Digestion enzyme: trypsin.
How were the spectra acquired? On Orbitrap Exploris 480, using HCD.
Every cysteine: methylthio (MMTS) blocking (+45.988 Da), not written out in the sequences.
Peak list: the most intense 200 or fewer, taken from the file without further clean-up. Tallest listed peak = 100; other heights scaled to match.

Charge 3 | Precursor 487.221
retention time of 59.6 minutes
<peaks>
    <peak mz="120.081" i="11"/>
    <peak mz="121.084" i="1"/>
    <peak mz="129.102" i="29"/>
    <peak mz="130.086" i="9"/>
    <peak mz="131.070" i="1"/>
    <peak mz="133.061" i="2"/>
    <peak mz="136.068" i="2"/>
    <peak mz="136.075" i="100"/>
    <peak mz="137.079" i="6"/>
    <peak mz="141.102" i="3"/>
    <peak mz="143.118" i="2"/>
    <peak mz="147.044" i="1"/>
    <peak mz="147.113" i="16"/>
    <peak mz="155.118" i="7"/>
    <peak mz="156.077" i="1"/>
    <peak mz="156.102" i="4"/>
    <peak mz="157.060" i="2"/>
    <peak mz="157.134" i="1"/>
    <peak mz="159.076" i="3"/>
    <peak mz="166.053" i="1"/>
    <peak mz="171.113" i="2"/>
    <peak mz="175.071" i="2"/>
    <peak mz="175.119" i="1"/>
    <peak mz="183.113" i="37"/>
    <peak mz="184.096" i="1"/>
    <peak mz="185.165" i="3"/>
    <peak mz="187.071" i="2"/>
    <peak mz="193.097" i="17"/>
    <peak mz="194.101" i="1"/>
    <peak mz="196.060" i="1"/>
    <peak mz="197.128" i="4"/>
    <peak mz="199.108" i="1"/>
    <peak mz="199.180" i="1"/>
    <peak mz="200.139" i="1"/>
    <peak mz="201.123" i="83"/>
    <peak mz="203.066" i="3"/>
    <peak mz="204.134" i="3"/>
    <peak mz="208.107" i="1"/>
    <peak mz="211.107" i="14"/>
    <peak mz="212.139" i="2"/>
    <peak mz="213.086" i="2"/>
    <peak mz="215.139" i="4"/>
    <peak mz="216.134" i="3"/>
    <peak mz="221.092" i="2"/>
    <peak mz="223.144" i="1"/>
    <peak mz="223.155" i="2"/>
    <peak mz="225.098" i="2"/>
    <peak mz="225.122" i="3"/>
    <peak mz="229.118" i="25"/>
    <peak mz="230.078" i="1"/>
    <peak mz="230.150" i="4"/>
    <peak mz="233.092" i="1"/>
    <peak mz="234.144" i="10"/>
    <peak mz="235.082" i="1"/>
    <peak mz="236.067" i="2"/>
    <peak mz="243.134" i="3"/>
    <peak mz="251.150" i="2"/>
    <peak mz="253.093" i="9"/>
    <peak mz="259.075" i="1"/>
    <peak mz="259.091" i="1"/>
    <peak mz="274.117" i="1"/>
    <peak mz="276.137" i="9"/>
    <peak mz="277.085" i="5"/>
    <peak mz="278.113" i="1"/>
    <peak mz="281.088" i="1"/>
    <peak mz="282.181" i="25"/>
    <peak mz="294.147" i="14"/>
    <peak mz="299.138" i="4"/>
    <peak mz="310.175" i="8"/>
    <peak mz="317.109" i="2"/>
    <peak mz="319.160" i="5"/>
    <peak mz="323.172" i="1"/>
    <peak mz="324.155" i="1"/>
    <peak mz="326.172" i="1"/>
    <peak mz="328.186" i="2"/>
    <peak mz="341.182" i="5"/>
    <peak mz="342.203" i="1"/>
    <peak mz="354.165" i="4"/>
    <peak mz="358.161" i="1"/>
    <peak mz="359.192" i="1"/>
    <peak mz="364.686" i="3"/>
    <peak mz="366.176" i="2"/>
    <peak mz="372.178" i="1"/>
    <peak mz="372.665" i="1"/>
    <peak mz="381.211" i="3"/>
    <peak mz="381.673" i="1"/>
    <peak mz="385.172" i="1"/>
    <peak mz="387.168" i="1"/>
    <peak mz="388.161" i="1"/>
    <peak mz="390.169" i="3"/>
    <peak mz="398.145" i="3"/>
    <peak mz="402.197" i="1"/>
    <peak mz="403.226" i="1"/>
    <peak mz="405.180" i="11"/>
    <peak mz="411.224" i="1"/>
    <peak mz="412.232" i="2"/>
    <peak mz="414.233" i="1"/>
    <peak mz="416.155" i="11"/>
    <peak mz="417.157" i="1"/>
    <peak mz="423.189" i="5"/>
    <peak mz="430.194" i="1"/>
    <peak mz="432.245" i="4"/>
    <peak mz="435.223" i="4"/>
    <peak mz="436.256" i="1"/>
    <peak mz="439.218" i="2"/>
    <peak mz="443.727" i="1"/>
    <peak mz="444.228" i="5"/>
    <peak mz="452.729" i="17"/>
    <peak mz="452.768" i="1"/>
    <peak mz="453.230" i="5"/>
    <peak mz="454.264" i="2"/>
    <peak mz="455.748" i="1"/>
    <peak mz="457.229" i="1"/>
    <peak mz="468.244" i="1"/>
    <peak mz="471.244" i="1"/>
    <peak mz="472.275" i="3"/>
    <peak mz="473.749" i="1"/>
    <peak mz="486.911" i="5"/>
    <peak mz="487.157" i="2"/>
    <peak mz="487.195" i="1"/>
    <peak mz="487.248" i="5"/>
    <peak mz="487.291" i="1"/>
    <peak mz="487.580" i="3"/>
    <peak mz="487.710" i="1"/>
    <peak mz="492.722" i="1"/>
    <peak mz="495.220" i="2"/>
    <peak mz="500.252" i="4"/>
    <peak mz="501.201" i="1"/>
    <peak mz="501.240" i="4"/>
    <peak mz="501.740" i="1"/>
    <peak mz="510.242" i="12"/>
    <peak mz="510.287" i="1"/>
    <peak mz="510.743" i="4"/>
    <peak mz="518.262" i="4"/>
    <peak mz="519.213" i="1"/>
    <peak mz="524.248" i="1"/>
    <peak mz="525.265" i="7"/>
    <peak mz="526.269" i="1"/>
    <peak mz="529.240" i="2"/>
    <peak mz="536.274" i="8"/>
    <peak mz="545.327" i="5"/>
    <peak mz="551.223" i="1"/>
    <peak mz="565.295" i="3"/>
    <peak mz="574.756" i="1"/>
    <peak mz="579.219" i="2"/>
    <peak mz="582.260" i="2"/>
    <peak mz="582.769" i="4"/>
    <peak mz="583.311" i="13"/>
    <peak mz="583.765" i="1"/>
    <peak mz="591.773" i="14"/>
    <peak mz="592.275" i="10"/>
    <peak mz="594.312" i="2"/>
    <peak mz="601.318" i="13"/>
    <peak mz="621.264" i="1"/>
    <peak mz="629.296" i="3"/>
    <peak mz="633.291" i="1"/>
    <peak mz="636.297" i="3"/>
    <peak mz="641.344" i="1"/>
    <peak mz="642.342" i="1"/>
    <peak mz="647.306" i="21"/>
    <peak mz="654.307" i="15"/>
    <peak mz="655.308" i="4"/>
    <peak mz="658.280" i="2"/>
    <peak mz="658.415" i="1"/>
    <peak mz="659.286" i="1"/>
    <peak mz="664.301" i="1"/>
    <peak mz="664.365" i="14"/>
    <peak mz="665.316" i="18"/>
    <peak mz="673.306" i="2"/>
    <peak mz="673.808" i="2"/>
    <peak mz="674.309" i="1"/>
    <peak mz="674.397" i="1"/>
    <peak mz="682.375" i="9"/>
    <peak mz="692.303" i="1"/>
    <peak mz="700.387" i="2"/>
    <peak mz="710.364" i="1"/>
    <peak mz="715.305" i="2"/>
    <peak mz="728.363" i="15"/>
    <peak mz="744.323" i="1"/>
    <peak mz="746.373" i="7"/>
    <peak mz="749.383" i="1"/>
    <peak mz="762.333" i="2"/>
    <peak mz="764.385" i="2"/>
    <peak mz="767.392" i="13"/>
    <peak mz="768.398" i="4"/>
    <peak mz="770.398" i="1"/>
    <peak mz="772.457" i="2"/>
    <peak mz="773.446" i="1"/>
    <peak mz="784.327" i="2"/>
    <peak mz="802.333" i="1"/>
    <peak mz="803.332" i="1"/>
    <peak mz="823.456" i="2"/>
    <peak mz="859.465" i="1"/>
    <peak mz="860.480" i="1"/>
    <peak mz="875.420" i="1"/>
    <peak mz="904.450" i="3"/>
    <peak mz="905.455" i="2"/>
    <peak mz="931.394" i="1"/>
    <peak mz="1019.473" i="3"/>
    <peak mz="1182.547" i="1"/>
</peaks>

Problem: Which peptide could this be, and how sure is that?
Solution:
  GGYYDHIEGSFSK (prob. 0.99)

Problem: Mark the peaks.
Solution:
immonium F 120.08
immonium F isotope 121.08
y(1)-H2O+ 129.10
y(1)-NH3+ 130.09
immonium Y 136.08
immonium Y isotope 137.08
y(1)+ 147.11
y(2)-H2O+ 216.13
y(2)+ 234.14
b(3)+ 278.11
int DHI 366.18
y(3)+ 381.21
int YDH 416.16
int YDH isotope 417.16
y(8)-H2O++ 443.73
y(8)++ 452.73
y(8)++ isotope 453.23
y(4)+ 468.24
int DHIE 495.22
y(9)-H2O++ 501.24
y(9)-H2O++ isotope 501.74
y(9)++ 510.24
y(9)++ isotope 510.74
y(5)+ 525.27
y(5)+ isotope 526.27
int YDHI 529.24
int YYDH 579.22
y(10)-H2O++ 582.77
y(10)++ 591.77
y(10)++ isotope 592.28
y(6)-H2O+ 636.30
y(6)+ 654.31
y(6)+ isotope 655.31
y(11)-H2O++ 664.30
y(11)++ 673.31
y(11)++ isotope 673.81
y(11)++ 2nd isotope 674.31
y(7)-H2O+ 749.38
y(7)+ 767.39
y(7)+ isotope 768.40
y(8)+ 904.45
y(8)+ isotope 905.46
y(9)+ 1019.47
y(10)+ 1182.55

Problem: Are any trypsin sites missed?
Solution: None present.

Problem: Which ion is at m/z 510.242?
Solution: The m/z 510.242 peak is y(9)++, meaning the last 9 residues (DHIEGSFSK), charge 2+.

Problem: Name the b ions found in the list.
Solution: b3.

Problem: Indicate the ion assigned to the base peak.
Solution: m/z 136.075 is immonium Y: the immonium ion of tyrosine.